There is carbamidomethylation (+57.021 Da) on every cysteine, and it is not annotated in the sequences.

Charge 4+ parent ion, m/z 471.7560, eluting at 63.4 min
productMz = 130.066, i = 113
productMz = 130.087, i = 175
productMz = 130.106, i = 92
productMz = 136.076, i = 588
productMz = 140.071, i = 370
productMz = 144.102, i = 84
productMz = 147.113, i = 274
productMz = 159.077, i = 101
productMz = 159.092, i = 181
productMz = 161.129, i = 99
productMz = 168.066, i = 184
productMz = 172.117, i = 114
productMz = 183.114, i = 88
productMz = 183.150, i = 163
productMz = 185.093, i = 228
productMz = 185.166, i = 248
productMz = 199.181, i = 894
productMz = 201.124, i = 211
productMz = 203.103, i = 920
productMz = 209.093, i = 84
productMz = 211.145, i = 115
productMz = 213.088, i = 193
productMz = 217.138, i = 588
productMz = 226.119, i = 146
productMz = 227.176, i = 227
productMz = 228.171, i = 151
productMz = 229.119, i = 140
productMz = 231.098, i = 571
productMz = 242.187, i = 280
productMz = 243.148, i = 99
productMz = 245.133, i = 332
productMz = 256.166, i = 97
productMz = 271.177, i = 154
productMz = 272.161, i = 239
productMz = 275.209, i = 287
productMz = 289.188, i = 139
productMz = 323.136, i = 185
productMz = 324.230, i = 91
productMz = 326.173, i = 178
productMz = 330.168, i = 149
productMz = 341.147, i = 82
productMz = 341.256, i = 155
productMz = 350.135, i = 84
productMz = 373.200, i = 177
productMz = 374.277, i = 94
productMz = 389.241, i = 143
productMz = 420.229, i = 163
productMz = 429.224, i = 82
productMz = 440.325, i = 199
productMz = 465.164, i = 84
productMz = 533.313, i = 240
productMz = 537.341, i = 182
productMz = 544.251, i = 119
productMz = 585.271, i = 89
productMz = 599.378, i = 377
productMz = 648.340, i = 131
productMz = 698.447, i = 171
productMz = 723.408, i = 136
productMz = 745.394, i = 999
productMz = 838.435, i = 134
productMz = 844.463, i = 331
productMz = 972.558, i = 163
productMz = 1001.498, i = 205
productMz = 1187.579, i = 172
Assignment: ILIDNKWYDADYVKK
Probability correct: 0.99
Chemical formula: C89H134N20O25
Calculated monoisotopic mass: 1882.9829 Da
Error: +6.4 ppm
Matched intensity: 27%
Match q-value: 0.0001
Protein: Nitrite oxidoreductase subunit A (narG, Q1PZD8)
What each peak is: 130.087 [y1-NH3], 136.076 [Y immonium], 147.113 [y1], 159.092 [W immonium], 199.181 [a2], 227.176 [b2], 275.209 [y2], 350.135 [internal YDA], 374.277 [y3], 429.224 [internal NKW], 465.164 [internal YDAD], 537.341 [y4], 544.251 [internal DNKW], 723.408 [y6], 838.435 [y7], 1001.498 [y8], 1187.579 [y9]

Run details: Organisms in this study: Candidatus Kuenenia stuttgartensis and Candidatus Brocadia sapporoensis. Peptides were generated by digestion with trypsin. Spectra were acquired by HCD fragmentation; the instrument was Q Exactive.